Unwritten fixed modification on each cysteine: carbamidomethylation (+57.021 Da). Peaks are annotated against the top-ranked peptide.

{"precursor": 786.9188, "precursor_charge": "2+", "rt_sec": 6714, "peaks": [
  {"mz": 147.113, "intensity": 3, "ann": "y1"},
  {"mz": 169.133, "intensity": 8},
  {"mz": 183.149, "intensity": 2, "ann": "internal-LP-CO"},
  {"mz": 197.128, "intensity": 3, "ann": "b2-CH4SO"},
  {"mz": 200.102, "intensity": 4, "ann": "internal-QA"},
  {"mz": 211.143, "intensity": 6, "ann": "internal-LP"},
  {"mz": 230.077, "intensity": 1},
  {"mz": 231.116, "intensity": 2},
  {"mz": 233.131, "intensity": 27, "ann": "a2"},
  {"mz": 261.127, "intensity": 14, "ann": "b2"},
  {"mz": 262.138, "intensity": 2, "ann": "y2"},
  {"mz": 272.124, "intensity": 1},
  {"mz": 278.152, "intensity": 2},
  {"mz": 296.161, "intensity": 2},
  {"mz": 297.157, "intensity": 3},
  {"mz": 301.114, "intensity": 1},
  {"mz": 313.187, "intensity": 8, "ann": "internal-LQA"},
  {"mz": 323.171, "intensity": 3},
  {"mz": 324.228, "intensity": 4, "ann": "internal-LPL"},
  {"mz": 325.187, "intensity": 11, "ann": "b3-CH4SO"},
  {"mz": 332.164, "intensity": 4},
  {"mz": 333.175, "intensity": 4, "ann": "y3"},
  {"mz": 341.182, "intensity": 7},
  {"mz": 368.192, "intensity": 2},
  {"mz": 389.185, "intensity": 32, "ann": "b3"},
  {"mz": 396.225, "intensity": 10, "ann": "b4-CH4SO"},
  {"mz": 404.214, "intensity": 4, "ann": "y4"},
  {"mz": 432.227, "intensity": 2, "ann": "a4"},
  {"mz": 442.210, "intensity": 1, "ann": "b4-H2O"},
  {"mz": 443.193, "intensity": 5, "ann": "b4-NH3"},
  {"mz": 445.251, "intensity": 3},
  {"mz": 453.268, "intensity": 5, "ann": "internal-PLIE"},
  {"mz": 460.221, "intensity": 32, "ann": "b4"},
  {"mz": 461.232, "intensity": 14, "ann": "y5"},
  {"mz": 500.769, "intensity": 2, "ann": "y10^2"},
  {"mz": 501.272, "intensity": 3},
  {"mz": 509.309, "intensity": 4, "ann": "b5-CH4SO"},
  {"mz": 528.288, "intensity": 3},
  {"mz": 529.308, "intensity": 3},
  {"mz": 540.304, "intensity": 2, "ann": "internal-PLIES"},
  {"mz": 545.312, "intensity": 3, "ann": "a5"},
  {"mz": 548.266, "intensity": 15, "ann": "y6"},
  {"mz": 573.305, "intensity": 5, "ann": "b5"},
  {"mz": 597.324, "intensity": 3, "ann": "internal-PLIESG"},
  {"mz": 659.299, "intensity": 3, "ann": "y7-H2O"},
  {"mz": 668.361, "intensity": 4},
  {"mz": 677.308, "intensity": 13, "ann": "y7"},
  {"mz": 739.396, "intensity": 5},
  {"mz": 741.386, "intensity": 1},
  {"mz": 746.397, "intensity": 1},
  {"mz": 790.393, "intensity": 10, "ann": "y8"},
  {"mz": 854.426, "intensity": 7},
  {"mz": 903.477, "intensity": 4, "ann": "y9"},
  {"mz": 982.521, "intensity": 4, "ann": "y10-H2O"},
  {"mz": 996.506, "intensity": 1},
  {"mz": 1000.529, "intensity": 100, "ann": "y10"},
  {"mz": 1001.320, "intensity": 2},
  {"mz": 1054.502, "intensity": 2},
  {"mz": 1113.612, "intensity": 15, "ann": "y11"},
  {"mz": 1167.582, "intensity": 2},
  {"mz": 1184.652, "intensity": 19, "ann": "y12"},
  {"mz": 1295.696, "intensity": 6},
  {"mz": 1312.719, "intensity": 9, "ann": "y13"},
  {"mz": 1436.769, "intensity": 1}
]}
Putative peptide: M[Oxidation]LQALPLIESGAADK (0.99)
Mods: oxidation on M1
Calculated monoisotopic mass: 1571.8229 Da
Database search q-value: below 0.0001
Stretches of unproven order: M1-L2

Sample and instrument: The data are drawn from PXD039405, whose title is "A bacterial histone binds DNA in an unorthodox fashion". Digestion was done with trypsin. Peptides were fragmented with HCD.